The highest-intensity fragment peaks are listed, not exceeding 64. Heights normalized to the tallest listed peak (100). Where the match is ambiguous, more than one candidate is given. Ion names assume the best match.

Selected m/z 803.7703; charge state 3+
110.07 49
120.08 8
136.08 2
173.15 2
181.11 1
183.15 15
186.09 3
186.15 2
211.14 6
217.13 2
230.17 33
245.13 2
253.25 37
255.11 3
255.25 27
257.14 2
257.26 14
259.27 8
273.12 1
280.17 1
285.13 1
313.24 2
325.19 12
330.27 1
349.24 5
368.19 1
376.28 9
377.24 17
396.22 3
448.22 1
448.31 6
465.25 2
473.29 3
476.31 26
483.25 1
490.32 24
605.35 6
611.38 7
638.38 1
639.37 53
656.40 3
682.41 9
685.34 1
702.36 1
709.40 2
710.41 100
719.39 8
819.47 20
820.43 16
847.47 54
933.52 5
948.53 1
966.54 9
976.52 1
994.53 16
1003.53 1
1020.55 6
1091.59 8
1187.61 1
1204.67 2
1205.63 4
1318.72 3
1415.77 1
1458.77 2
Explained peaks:
  376.28 y1
  490.32 y2
  605.35 y3
  719.39 y4
  820.43 y5
  933.52 y6
  1020.55 y7
  1205.63 y9
  1415.77 y11
  377.24 b1
  476.31 b2
  639.37 b3
  710.41 b4
  847.47 b5
  994.53 b6
  1091.59 b7
  1204.67 b8
  1318.72 b9
  473.29 y2-NH3
  702.36 y4-NH3
  1003.53 y7-NH3
  976.52 b6-H2O
  1458.77 b11-H2O
  349.24 a1
  448.31 a2
  611.38 a3
  682.41 a4
  819.47 a5
  966.54 a6
  183.15 int(PI-CO)
  186.09 int(NA)
  211.14 int(PI)
  217.13 int(FP-CO)
  245.13 int(FP)
  255.11 int(NAS-H2O)
  257.14 int(HF-CO)
  273.12 int(NAS)
  285.13 int(HF)
  325.19 int(PIN)
  396.22 int(PINA)
  483.25 int(PINAS)
  110.07 imm H
  120.08 imm F
  136.08 imm Y
  230.17 intact tag
Best candidate: [+229.1629]-FVYAHFPINASITNDNK[+229.1629] (99%)
Elemental formula: C106[13C]8H171N25[15N]2O30
Calculated monoisotopic mass: 2408.2894 Da
Precursor error: -0.1 ppm
Bond coverage: 16 of 16
From protein: 60S ribosomal protein L9 (KIW84_052217, A0A9D5AEV2)
Species: Pisum sativum
Precursor neutral mass: 2408.289 Da

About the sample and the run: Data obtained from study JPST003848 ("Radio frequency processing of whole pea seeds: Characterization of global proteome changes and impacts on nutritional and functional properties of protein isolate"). Sampled organism(s): Lathyrus oleraceus subsp. oleraceus. Protein isolate from pea seeds, TMT labelling, fractionation into 8 fractions per plex, LC-MS/MS on Q Exactive. Sample conditions: material: seed protein isolate. Digestion was done with trypsin. Source instrument: Q Exactive.